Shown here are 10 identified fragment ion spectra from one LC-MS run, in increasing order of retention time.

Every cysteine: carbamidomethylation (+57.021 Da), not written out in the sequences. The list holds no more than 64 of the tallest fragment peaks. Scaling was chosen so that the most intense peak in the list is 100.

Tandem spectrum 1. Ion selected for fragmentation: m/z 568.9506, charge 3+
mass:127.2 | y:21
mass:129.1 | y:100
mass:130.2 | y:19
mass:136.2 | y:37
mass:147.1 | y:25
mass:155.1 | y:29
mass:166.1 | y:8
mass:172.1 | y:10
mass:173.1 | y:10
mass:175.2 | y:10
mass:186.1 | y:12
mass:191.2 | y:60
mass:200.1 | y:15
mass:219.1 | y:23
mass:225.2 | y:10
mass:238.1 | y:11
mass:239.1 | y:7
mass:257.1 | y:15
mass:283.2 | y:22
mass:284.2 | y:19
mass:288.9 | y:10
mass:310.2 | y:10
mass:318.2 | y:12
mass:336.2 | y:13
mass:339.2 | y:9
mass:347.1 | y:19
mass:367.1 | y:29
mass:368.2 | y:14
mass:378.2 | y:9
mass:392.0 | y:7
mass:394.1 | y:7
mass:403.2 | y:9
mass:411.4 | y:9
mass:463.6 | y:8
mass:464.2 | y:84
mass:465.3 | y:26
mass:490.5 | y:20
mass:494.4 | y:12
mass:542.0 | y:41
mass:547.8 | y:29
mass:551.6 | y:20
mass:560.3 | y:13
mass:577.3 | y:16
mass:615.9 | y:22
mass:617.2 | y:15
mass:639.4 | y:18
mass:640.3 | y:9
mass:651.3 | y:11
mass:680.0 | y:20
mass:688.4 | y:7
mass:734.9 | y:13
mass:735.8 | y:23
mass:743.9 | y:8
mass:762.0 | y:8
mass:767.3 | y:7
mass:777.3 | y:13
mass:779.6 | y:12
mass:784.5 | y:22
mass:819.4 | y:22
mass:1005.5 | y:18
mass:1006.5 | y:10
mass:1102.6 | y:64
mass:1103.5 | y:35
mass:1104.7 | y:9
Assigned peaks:
- 147.1: y1+ +K
- 310.2: y2+ +Y
- 367.1: y3+ +G
- 464.2: y4+ +P
- 577.3: y5+ +L
- 819.4: y8+ +GGQ
- 1005.5: y10+ +GE
- 1102.6: y11+ +P
- 551.6: y11++
- 615.9: y12++ +K
- 651.3: y13++ +A
- 680.0: y14++ +G
- 743.9: y15++ +Q
- 779.6: y16++ +A
- 219.1: b2+ +M(ox)A
- 347.1: b3+ +Q
- 129.1: y1-H2O+
- 560.3: y5-NH3+
- 688.4: y6-NH3+
- 494.4: y10-H2O++
- 191.2: a2+
- 136.2: immonium Y
- 465.3: y4+ iso1
- 1006.5: y10+ iso1
- 1103.5: y11+ iso1
Rank 1: M(ox)AQGAKPGEGGQLPGYK
Estimated confidence: 0.99
Alternative assignments: none in contention

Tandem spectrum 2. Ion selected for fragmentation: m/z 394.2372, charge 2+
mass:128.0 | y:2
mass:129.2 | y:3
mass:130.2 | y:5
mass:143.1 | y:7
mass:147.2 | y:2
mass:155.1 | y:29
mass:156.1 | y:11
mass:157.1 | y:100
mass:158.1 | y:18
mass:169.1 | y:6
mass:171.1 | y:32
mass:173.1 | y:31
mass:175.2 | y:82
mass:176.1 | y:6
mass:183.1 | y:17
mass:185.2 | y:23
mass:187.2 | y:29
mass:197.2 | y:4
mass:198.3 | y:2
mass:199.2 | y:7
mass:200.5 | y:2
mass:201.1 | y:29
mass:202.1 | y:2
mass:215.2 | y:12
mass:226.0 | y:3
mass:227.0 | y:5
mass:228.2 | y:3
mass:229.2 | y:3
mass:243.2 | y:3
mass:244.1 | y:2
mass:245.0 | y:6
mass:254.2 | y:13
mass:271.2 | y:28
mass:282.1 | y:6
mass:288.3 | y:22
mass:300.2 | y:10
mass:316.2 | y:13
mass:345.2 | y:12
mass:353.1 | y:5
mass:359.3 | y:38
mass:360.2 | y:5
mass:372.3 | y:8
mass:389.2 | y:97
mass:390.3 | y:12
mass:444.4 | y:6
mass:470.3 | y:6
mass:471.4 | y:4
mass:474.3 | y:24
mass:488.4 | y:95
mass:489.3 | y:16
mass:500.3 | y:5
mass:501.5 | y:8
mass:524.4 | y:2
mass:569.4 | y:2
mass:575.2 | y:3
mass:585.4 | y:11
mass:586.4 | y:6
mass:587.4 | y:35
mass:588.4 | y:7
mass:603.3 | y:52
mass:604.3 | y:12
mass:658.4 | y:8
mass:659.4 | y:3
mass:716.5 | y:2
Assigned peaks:
- 175.2: y1+ +R
- 288.3: y2+ +I
- 389.2: y3+ +T
- 488.4: y4+ +V
- 587.4: y5+ +V
- 658.4: y6+ +A
- 201.1: b2+ +EA
- 300.2: b3+ +V
- 500.3: b5+ +VT
- 157.1: y1-H2O+
- 271.2: y2-NH3+
- 372.3: y3-NH3+
- 470.3: y4-H2O+
- 569.4: y5-H2O+
- 183.1: b2-H2O+
- 282.1: b3-H2O+
- 173.1: a2+
- 585.4: a6+
- 390.3: y3+ iso1
- 489.3: y4+ iso1
- 588.4: y5+ iso1
- 659.4: y6+ iso1
Rank 1: EAVVTIR
Estimated confidence: 0.99
Alternative assignments: none in contention

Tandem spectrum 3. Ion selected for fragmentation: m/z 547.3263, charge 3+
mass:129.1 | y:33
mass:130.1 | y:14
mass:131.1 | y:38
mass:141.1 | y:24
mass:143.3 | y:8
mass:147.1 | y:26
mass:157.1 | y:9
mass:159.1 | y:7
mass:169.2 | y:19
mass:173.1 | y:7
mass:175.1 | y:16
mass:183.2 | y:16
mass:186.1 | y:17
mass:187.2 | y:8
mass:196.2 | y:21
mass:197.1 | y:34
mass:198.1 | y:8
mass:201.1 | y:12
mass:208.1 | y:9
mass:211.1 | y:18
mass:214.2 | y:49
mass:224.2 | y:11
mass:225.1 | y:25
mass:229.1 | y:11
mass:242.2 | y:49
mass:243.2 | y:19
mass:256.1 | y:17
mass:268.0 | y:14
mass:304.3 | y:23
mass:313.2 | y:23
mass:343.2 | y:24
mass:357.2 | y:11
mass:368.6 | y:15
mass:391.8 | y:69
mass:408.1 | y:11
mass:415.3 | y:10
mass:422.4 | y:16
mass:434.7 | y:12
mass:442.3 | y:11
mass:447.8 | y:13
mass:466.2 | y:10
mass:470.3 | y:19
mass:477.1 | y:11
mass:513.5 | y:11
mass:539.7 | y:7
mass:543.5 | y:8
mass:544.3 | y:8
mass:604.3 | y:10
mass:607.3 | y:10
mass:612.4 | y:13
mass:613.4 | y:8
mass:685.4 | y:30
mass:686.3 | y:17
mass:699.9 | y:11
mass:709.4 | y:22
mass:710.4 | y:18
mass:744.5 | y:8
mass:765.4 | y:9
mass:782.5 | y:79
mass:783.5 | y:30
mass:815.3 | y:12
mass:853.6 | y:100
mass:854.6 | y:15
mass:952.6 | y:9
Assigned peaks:
- 147.1: y1+ +K
- 544.3: y5+
- 744.5: y7+ +SI
- 815.3: y8+ +A
- 408.1: y8++
- 952.6: y9+ +H
- 477.1: y9++
- 699.9: y13++
- 242.2: b2+ +QL
- 129.1: y1-H2O+
- 229.1: y2-NH3+
- 357.2: y3-NH3+
- 470.3: y4-NH3+
- 224.2: b2-H2O+
- 225.1: b2-NH3+
- 539.7: b10-H2O++
- 214.2: a2+
Rank 1: QLPLVHHASIGIQVK
Estimated confidence: 0.99
Alternative assignments: none in contention

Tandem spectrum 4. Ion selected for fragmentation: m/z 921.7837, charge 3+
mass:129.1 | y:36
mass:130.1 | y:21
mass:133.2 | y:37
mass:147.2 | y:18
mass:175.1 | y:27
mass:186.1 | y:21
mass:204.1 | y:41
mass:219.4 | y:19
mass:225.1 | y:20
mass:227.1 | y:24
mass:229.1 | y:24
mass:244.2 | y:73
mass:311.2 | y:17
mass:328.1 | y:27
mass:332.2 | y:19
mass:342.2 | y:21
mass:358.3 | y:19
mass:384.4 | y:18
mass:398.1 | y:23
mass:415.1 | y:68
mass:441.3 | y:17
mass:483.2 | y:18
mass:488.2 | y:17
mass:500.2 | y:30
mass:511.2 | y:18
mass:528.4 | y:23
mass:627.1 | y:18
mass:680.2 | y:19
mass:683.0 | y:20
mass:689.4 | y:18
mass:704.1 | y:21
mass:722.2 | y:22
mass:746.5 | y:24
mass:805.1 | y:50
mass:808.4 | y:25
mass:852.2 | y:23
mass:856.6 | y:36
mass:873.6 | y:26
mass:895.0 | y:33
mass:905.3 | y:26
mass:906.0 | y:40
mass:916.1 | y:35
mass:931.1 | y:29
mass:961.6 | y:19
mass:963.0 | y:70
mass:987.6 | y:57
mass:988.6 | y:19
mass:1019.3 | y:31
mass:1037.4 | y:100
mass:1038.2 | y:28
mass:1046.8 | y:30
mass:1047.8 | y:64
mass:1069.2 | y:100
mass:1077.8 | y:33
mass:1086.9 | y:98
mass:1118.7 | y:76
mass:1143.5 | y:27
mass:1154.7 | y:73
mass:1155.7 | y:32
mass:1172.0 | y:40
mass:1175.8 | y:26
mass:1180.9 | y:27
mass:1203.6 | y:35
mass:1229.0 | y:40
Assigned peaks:
- 147.2: y1+ +K
- 204.1: y2+ +G
- 905.3: y16++
- 963.0: y17++ +D
- 1019.3: y18++ +L
- 680.2: y18+++
- 1069.2: y19++ +V
- 1118.7: y20++ +V
- 1203.6: y22++ +GL
- 244.2: b2+ +DQ
- 358.3: b3+ +N
- 415.1: b4+ +G
- 528.4: b5+ +L
- 627.1: b6+ +V
- 1180.9: b21++
- 129.1: y1-H2O+
- 186.1: y2-H2O+
- 227.1: b2-NH3+
- 398.1: b4-NH3+
- 511.2: b5-NH3+
- 916.1: p-H2O+++
Rank 1: DQNGLVVLDHDEHM(ox)RPGTTVESLGK
Estimated confidence: 0.99
Alternative assignments: none in contention

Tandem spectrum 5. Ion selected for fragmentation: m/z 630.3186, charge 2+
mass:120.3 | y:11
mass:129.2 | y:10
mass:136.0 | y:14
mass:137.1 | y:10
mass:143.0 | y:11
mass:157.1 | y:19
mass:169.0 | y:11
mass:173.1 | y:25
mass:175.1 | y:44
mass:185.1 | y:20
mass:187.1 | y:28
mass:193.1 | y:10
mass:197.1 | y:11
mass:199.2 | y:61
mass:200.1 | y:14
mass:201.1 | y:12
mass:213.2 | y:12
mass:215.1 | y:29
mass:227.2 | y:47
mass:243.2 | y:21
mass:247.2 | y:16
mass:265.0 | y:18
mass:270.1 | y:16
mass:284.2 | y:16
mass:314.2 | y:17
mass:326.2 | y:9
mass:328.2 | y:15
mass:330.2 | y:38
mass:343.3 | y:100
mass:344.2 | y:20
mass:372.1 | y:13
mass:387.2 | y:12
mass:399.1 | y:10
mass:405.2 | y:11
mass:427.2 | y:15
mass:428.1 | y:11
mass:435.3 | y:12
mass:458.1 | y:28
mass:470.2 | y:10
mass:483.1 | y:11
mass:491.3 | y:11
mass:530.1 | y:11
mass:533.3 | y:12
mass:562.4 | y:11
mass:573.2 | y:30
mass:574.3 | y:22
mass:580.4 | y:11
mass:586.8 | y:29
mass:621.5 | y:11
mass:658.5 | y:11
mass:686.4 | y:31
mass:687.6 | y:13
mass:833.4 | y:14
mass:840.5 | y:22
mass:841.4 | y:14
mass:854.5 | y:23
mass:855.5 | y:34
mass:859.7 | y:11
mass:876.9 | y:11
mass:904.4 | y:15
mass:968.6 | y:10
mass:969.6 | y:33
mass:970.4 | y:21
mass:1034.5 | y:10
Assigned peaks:
- 175.1: y1+ +R
- 343.3: y3+ +PA
- 458.1: y4+ +D
- 573.2: y5+ +D
- 686.4: y6+ +I
- 833.4: y7+ +M(ox)
- 904.4: y8+ +A
- 227.2: b2+ +LL
- 427.2: b4+ +EA
- 157.1: y1-H2O+
- 326.2: y3-NH3+
- 199.2: a2+
- 328.2: a3+
- 621.5: p-H2O++
- 687.6: y6+ iso1
Rank 1: LLEAM(ox)IDDPAR
Estimated confidence: 0.99
Alternative assignments: none in contention

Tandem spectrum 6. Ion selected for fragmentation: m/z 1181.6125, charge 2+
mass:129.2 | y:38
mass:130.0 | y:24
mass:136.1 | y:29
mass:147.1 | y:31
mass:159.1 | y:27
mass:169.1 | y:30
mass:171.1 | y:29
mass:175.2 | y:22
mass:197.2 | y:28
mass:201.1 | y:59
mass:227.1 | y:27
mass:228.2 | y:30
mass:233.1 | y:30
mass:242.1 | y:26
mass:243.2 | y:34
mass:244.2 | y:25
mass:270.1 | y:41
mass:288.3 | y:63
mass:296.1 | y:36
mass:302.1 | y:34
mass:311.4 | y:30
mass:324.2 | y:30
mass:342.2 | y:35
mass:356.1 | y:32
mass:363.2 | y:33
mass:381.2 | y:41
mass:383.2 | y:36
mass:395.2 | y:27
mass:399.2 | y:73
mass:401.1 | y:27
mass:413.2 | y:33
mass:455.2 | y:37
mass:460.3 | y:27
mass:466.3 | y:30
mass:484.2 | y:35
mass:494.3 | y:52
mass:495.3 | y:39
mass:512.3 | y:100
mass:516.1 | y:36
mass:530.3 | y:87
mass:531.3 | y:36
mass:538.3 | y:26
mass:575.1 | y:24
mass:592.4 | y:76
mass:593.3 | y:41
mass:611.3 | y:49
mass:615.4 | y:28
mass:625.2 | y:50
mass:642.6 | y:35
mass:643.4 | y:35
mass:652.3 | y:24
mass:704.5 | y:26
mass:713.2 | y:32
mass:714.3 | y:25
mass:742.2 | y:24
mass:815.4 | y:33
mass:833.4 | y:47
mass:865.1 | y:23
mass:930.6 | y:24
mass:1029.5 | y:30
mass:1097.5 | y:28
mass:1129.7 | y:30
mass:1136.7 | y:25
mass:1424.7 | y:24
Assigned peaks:
- 147.1: y1+ +K
- 592.4: y5+
- 1097.5: y10+
- 1424.7: y13+ +PTE
- 713.2: y13++
- 243.2: b2+ +EI
- 530.3: b5+ +SSI
- 1136.7: b11+
- 129.2: y1-H2O+
- 399.2: b4-H2O+
- 512.3: b5-H2O+
- 302.1: a3+
- 615.4: a6+
- 136.1: immonium Y
- 531.3: b5+ iso1
Rank 1: EISSILVPVPTEGFTAEPAYNK
Estimated confidence: 0.90
Alternative assignments: none in contention

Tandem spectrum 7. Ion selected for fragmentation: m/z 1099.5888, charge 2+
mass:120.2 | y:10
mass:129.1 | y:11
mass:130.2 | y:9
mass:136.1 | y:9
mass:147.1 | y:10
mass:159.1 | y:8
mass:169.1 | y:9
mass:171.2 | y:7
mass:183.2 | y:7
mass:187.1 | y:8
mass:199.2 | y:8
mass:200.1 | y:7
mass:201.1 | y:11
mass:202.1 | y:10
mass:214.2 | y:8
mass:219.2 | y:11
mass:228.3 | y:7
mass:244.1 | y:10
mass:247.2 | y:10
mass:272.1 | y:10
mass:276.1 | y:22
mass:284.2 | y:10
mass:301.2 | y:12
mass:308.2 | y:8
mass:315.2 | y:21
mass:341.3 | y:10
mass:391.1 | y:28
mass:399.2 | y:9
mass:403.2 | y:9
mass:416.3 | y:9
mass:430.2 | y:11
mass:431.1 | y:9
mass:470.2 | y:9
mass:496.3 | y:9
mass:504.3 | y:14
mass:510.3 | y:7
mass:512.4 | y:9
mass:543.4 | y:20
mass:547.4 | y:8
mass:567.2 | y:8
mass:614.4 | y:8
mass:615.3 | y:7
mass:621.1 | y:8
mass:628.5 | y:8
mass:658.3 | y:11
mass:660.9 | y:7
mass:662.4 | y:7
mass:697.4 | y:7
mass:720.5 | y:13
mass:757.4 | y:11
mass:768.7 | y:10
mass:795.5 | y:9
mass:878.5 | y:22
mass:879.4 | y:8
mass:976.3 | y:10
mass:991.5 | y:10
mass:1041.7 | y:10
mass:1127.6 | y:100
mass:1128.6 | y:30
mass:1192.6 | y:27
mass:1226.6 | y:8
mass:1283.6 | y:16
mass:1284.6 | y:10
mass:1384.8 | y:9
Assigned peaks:
- 147.1: y1+ +K
- 315.2: y3+ +PA
- 614.4: y6+ +GLE
- 1041.7: y10+
- 720.5: y14++
- 247.2: b2+ +FV
- 547.4: b5+ +SNV
- 662.4: b6+ +D
- 129.1: y1-H2O+
- 201.1: y2-NH3+
- 430.2: b4-H2O+
- 219.2: a2+
Rank 1: FVSNVDPADLVAKLDGLEPAK
Estimated confidence: 0.90
Alternative assignments: none in contention

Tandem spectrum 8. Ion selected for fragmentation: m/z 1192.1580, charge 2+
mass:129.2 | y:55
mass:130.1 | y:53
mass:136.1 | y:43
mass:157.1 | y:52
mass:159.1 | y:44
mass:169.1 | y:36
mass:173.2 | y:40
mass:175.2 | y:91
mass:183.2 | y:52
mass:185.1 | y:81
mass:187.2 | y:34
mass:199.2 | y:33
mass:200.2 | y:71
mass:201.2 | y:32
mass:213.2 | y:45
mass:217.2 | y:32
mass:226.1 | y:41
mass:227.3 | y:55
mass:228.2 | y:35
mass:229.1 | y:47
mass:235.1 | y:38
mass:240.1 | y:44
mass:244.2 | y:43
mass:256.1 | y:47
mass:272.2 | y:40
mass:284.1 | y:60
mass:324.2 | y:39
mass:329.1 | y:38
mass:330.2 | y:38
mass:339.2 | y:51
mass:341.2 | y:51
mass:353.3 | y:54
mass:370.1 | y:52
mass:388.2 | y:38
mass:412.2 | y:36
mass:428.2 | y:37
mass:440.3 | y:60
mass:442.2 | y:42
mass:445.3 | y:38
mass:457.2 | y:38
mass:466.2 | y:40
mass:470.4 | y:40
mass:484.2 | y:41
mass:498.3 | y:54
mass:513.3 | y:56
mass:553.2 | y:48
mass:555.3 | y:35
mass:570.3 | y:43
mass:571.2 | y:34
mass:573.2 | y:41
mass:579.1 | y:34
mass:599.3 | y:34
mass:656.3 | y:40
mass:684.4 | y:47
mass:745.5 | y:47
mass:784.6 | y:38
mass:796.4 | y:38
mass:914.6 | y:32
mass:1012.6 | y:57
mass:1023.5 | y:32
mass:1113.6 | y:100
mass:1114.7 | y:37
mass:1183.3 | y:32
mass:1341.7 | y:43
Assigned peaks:
- 513.3: y4+
- 745.5: y6+ +TM
- 1012.6: y9+ +PGI
- 1113.6: y10+ +T
- 1341.7: y12+ +LD
- 200.2: b2+ +QA
- 370.1: b4+ +GI
- 457.2: b5+ +S
- 339.2: y3-H2O+
- 240.1: b3-NH3+
- 796.4: b8-H2O+
- 229.1: a3+
- 1183.3: p-H2O++
- 1114.7: y10+ iso1
Rank 1: QAGISMLLIDLDTPGITMRPIK
Estimated confidence: 0.90
Alternative assignments: none in contention

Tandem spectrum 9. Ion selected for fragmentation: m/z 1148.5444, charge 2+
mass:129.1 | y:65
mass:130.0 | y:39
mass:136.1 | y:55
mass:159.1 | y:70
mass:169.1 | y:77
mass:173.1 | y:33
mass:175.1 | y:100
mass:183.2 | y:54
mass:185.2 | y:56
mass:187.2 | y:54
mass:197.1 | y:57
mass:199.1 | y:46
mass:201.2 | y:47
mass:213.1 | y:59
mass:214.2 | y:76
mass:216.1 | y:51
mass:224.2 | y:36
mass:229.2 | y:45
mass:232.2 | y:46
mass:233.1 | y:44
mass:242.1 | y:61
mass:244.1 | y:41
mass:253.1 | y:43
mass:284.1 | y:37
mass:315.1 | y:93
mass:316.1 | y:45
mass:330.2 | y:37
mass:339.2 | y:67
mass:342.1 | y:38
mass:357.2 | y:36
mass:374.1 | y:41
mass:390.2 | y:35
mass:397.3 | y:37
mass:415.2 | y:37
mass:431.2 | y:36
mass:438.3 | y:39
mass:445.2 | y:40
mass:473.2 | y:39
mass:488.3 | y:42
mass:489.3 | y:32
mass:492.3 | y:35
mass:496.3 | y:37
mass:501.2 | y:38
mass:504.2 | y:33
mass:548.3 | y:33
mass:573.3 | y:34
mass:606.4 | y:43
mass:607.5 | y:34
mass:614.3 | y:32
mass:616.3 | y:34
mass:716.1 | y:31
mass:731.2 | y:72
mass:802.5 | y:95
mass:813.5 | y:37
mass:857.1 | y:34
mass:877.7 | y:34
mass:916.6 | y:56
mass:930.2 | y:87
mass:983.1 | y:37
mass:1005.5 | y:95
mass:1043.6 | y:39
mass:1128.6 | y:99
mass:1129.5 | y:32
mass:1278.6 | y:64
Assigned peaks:
- 175.1: y1+ +R
- 232.2: y2+ +G
- 492.3: y4+ +FI
- 606.4: y5+ +N
- 802.5: y7+ +PV
- 916.6: y8+ +N
- 1128.6: y10+ +PD
- 242.1: b2+ +QL
- 339.2: b3+ +P
- 438.3: b4+ +V
- 224.2: b2-H2O+
- 214.2: a2+
- 159.1: immonium W
- 1129.5: y10+ iso1
Rank 1: QLPVPGCWDDPDNPVNFIGR
Estimated confidence: 0.99
Alternative assignments: none in contention

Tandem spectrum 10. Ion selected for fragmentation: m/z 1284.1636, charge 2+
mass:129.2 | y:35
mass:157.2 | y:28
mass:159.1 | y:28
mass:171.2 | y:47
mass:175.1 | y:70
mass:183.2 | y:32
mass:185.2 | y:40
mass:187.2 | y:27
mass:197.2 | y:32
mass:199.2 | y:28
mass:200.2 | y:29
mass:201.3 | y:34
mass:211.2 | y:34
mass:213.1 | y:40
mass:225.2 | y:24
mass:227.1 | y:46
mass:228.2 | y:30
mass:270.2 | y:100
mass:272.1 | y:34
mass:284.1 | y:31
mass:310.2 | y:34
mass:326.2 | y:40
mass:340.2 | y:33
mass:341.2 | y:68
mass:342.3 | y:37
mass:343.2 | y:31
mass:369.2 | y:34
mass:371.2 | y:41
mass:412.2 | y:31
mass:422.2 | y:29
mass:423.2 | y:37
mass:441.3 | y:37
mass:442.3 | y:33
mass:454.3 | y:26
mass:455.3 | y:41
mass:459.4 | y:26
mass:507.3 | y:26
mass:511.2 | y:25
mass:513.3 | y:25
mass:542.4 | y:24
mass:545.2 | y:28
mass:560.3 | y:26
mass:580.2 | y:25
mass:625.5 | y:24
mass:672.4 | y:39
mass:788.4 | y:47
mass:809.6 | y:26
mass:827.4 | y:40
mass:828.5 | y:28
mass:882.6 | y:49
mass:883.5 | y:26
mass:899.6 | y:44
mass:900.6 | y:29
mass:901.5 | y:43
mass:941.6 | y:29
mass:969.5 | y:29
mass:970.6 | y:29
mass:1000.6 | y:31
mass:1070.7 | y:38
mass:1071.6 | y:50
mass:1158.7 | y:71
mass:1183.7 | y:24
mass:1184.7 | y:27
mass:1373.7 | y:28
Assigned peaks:
- 175.1: y1+ +R
- 788.4: y7+
- 901.5: y8+ +I
- 1000.6: y9+ +V
- 1071.6: y10+ +A
- 1158.7: y11+ +S
- 171.2: b2+ +GL
- 270.2: b3+ +V
- 369.2: b4+ +V
- 157.2: y1-H2O+
- 513.3: a6+
- 341.2: y3-H2O+ or a4+
Rank 1: GLVVGDPLDETVDVSAVINEGEAIR
Estimated confidence: 0.90
Alternative assignments: none in contention

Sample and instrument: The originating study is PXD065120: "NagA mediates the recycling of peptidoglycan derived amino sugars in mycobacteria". Sample species: Mycolicibacterium smegmatis. The sample: material: whole cells; medium: Middlebrook 7H9; time: mid-exponential phase (OD600 0.8); genotype: wild type. Proteins were digested with trypsin. Acquisition instrument: Orbitrap Fusion. Low-resolution MS/MS; allow 0.5 m/z on fragment masses.